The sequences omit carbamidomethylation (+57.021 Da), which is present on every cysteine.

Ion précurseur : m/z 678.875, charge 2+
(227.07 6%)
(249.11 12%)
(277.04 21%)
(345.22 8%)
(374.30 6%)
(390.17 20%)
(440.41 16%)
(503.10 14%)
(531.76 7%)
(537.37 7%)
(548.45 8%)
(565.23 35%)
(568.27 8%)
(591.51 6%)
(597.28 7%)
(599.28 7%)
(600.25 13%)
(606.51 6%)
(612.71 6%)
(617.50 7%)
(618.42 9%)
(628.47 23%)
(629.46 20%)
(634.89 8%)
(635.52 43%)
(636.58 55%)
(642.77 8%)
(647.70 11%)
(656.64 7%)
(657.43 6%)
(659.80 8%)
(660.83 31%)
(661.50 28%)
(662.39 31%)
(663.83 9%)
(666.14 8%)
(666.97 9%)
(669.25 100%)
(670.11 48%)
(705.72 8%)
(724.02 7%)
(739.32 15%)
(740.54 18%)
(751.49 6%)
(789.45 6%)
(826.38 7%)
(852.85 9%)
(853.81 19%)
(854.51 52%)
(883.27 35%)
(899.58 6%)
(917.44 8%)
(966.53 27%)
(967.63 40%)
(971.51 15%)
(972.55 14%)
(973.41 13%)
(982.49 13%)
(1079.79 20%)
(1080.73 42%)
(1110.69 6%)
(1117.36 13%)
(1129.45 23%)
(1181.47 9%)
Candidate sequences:
1) YLILNATQAESK(+6.02), 0.99
PTMs: a heavy SILAC label on K12 | Elemental formula: C54[13C]6H99N15O20 | Monoisotopic mass: 1355.7392 Da | Share of listed intensity explained: 35% | Bond coverage: 7 of 11 | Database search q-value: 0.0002 | Protein match: 14-3-3 protein beta/alpha (Ywhab, Q9CQV8) | Protein's organism: Mus musculus | Measured neutral mass: 1355.735 Da
Peaks accounted for: 249.11 is a2 | 277.04 is b2 | 390.17 is b3 | 440.41 is y4 | 568.27 is y5 | 599.28 is b5-H2O | 600.25 is b5-NH3 | 617.50 is b5 | 669.25 is y6 | 740.54 is y7 | 789.45 is b7 | 854.51 is y8 | 899.58 is b8-H2O | 917.44 is b8 | 967.63 is y9 | 971.51 is b9-NH3 | 1080.73 is y10

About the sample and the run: Sample origin: Mus musculus. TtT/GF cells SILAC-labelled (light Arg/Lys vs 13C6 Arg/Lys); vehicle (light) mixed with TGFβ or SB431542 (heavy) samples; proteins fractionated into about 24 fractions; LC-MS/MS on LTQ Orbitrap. Recorded for this sample: strain: TtT/GF; material: cultured cells; silac mix: vehicle (light) and TGFβ (heavy); fraction: fraction 13. The sample was digested using trypsin. MS used: LTQ Orbitrap. Fragment tolerance: 0.5 m/z.